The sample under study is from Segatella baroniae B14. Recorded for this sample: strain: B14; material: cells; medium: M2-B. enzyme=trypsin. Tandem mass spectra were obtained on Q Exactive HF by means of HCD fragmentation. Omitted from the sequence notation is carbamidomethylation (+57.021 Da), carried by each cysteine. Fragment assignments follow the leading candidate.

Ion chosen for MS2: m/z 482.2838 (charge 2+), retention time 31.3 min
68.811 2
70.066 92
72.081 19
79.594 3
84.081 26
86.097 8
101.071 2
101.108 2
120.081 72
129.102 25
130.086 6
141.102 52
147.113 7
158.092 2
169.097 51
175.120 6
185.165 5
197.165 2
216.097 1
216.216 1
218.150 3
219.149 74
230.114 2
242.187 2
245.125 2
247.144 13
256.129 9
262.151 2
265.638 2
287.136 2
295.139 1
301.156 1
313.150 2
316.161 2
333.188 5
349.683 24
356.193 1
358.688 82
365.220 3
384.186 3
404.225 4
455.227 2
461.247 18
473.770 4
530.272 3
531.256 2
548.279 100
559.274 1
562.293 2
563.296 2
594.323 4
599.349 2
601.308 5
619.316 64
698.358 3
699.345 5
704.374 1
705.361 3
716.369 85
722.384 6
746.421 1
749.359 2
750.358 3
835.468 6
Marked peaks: y1 at 147.113; y2 at 218.150; y3 at 365.220; y4²⁺ at 247.144; y5 at 594.323; y6 at 722.384; y7 at 835.468; b2 at 242.187; b5 at 599.349; b6 at 746.421; y1-H2O at 129.102; y1-NH3 at 130.086; y6-H2O at 704.374; y6-NH3 at 705.361; a1 at 101.108; parent-NH3²⁺ at 473.770; imm. K-NH3 at 84.081; imm. L/I at 86.097; imm. Q at 101.071; imm. F at 120.081
Leading candidate: KLQTQFAK - 99%
PTMs: none | Chemical formula: C44H74N12O12 | Matched intensity: 21% | Source protein: DUF4923 domain-containing protein (PBR_0721, D8DW53) | Protein positions: 101-108 | Species: Segatella baroniae | Measured neutral mass: 962.553 Da | Order not shown by the fragments: none